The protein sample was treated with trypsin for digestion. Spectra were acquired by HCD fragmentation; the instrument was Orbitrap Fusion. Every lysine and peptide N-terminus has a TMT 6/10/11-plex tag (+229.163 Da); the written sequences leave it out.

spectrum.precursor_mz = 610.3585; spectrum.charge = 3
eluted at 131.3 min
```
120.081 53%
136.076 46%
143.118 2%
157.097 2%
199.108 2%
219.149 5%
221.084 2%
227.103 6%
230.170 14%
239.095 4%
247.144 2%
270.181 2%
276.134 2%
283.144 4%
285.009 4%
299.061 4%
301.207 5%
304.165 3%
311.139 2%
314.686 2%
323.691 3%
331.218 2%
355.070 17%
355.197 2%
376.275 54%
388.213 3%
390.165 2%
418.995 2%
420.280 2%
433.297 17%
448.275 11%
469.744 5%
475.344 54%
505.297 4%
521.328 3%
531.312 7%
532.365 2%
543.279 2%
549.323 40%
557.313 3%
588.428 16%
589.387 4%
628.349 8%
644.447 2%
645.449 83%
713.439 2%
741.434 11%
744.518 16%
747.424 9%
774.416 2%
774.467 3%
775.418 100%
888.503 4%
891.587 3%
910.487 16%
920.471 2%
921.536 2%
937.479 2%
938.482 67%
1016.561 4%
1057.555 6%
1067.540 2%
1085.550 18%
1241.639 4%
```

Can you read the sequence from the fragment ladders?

With a charge of 3+, the precursor at m/z 610.3585 amounts to 1828.054 Da as a neutral molecule.

With water plus a proton (19.018) as the starting point, the y ladder from the C-terminus reads:
y1 376.275: +357.257 = K(+229.16)
y2 475.344: +99.069 = V
y3 588.428: +113.084 = L/I
y4 645.449: +57.021 = G
y5 744.518: +99.069 = V
y6 891.587: +147.069 = F
Last y ion to whole peptide (MH+): 937.47 = an unassigned stretch

The b series is read from the N-terminus and starts from a proton (1.007):
b1 301.207: +300.200 = A with the terminal +229.16
b2 448.275: +147.068 = F
b3 549.323: +101.048 = T
b5 775.418: +226.095 = a gap that may be E + P (this step gives no order)
b6 938.482: +163.064 = Y
b7 1085.550: +147.068 = F
b? 1241.639: +156.089 = a gap that may be R, or G + V (this step gives no order)
From: last b ion; to: whole peptide (MH+ - H2O); difference: 569.41 = an unassigned stretch

Putting the steps together: AFT[gap 226.095]YFVGLVK. This is not a full sequence. L stands for leucine or isoleucine, which have the same mass.

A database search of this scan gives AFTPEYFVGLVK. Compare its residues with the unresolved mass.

PE accounts for the 226.095 gap (calc. 226.095).
Calculated mass 1828.054 Da; observed 1828.054 Da.

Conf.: 99%
Peak identities: 376.275 y1+; 475.344 y2+; 588.428 y3+; 645.449 y4+; 744.518 y5+; 891.587 y6+; 301.207 b1+; 448.275 b2+; 549.323 b3+; 775.418 b5+; 938.482 b6+; 1085.550 b7+; 1241.639 b9+; 531.312 b3-H2O+; 920.471 b6-H2O+; 1067.540 b7-H2O+; 420.280 a2+; 521.328 a3+; 747.424 a5+; 910.487 a6+; 1057.555 a7+; 157.097 VG internal; 199.108 TP internal; 219.149 FV-CO internal; 227.103 PE internal; 247.144 FV internal; 270.181 VGL internal; 283.144 YF-CO internal; 304.165 FVG internal; 311.139 YF internal; 390.165 PEY internal; 120.081 F immonium; 136.076 Y immonium; 230.170 tag ion